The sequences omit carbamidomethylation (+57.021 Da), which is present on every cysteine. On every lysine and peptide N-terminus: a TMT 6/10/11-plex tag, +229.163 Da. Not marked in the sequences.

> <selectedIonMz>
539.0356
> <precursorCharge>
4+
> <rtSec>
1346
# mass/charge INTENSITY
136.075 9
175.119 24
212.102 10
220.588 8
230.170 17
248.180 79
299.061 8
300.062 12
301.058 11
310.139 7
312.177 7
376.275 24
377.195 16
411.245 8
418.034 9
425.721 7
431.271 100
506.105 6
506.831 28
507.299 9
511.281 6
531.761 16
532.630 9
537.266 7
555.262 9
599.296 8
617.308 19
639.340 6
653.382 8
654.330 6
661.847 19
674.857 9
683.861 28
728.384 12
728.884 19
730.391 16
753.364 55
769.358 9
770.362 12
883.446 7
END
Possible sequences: {"GSHQNPPDLNPNNYK": 0.90}
Modifications: only the fixed ones; Formula: C88[13C]8H147N25[15N]2O29; Calculated mass: 2152.1067 Da; Mass error: +3.1 ppm; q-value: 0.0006
Assignments: 136.075 immonium Y, 230.170 intact tag, 376.275 y1, 377.195 b5++, 425.721 b6++, 511.281 b3, 531.761 b8++, 639.340 b4, 653.382 y3

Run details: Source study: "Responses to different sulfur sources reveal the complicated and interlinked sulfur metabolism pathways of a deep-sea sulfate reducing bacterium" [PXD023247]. Sample from Oceanidesulfovibrio marinus. The sample: run type: fraction series; strain: CS1; material: cells. The digestion used trypsin. Instrument used: Q Exactive Plus. Fragmentation used: HCD.